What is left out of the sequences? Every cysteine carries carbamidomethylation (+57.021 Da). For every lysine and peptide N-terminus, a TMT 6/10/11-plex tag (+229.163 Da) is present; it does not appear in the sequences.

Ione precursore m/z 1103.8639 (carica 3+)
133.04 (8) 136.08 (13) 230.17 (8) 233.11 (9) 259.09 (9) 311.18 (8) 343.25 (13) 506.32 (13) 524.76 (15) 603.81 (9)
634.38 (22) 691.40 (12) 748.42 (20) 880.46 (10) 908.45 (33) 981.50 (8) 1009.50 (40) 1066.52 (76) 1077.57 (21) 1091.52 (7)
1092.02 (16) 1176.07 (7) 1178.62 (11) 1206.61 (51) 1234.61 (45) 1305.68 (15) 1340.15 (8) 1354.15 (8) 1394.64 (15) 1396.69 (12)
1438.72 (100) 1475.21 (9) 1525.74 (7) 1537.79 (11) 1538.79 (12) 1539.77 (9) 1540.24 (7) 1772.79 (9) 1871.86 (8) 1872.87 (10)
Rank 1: LYQGGCTGPACGTGYVPGRPATGPTIEEVD [90%]
Modified residues: only the fixed ones | Molecular formula: C139[13C]4H222N37[15N]O48S2 | Monoisotopic mass: 3308.5645 Da | Mass error: +1.6 ppm | Explained intensity: 81% | Protein match: Heat shock 70 kDa protein 1-like (HSPA1L, P34931) | Protein positions: 612-641 | Protein's organism: Homo sapiens | Observed mass: 3308.570 Da | Order not fixed by the main ion series: P9-A10, G12-Y15, P17-R19, P20-E28, V29-D30
What each peak is: 133.04 = C(cam) immonium | 136.08 = Y immonium | 230.17 = whole tag | 233.11 = y2 | 259.09 = EE internal | 311.18 = PGR internal | 343.25 = b1 | 506.32 = b2 | 634.38 = b3 | 691.40 = b4 | 748.42 = b5 | 880.46 = a6 | 908.45 = b6 | 981.50 = a7 | 1009.50 = b7 | 1066.52 = b8 | 1091.52 = b19^2+ | 1092.02 = b19^2+ isotope | 1206.61 = a10 | 1234.61 = b10 | 1394.64 = b11 | 1438.72 = y14 | 1537.79 = y15 | 1538.79 = y15 isotope | 1772.79 = b15 | 1871.86 = b16 | 1872.87 = b16 isotope

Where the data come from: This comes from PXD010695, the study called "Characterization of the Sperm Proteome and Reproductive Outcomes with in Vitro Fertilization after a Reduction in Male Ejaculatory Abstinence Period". Taxon: Homo sapiens. The study asks why semen from a short ejaculatory abstinence gives better sperm quality and IVF outcomes. Normal men gave a semen sample after 3–7 days of abstinence and a second one after 1–3 hours, and sperm proteomes and protein lysine modifications were compared between the two abstinence periods. Protein digestion was performed with trypsin. Fragment spectra were generated by HCD and measured on Orbitrap Fusion.